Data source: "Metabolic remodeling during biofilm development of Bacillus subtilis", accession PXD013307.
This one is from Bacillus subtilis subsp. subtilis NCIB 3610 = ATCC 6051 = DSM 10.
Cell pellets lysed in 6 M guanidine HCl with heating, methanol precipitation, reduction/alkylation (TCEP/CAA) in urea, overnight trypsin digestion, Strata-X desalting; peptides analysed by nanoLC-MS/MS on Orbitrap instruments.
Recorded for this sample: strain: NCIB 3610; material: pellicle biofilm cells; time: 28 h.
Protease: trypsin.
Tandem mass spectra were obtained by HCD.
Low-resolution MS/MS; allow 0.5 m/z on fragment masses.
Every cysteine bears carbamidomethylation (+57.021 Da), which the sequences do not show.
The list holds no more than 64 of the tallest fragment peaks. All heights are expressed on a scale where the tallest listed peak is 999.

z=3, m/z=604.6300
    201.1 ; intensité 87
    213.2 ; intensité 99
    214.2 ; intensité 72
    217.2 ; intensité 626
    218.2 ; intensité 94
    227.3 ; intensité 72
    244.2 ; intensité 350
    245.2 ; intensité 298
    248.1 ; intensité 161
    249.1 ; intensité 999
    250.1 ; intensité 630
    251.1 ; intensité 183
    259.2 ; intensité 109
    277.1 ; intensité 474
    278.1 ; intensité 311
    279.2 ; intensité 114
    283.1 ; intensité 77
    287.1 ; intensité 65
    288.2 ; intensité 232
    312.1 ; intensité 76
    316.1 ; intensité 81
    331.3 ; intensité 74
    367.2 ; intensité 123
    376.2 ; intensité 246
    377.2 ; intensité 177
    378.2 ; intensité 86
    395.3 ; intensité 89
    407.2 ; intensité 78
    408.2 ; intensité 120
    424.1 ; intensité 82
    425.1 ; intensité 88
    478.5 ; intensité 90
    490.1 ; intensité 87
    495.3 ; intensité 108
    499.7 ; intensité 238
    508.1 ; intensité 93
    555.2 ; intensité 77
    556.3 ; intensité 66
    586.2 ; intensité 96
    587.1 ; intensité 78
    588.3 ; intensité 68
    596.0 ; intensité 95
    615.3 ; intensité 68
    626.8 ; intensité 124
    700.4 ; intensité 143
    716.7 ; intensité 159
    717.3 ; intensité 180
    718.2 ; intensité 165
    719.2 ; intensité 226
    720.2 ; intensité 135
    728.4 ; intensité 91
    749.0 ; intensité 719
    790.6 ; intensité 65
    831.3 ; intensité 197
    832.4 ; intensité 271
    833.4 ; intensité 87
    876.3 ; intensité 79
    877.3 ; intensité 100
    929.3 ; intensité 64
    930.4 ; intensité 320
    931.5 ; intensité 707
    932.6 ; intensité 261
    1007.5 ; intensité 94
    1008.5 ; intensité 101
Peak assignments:
ion	m/z
y2+	248.1
y3+	395.3
y4+	508.1
y5++	312.1
y10++	626.8
y12++	749.0
y12+++	499.7
b2+	217.2
b3+	316.1
b8+	929.3
a3+	288.2
y11++ or b12-H2O++	700.4
Peptide call: TDVPFMTHM(ox)LDLFTK
Assignment confidence: fair
Runners-up: TDVPFM(ox)THMLDLFTK, speculative
The site of the modification is ambiguous.
Species: Bacillus subtilis